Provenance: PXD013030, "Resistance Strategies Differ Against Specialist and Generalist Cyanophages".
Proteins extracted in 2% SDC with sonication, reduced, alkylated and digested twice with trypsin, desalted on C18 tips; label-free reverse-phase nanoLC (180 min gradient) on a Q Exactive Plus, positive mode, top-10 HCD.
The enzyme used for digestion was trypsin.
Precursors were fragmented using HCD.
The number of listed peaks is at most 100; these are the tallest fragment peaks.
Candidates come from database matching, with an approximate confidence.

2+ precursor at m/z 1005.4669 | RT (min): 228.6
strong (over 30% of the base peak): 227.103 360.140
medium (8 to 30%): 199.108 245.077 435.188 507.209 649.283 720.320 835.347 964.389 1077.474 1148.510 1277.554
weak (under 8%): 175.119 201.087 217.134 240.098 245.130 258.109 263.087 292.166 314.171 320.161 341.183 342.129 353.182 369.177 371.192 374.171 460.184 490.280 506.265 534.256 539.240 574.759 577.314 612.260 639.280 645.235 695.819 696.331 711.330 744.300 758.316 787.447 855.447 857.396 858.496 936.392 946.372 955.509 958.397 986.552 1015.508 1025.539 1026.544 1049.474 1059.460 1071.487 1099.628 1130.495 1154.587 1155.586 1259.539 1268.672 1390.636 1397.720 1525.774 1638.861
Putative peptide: [+57.0215]-VYDVDADELAELLFPED - speculative / VYD[+57.0215]VDADELAELLFPED - speculative
The peaks do not settle the modification site.
Ion assignments (best match): 263.087 (y2), 360.140 (y3), 507.209 (y4), 320.161 (b2), 435.188 (b3), 534.256 (b4), 649.283 (b5), 720.320 (b6), 835.347 (b7), 964.389 (b8), 1077.474 (b9), 1148.510 (b10), 1277.554 (b11), 1390.636 (b12), 245.077 (y2-H2O), 342.129 (y3-H2O), 946.372 (b8-H2O), 1059.460 (b9-H2O), 1130.495 (b10-H2O), 1259.539 (b11-H2O), 292.166 (a2), 506.265 (a4), 936.392 (a8), 1049.474 (a9), 199.108 (PE-CO internal), 201.087 (AE internal), 217.134 (FP-CO internal), 227.103 (PE internal), 245.130 (FP internal), 314.171 (ELA internal), 374.171 (FPE internal)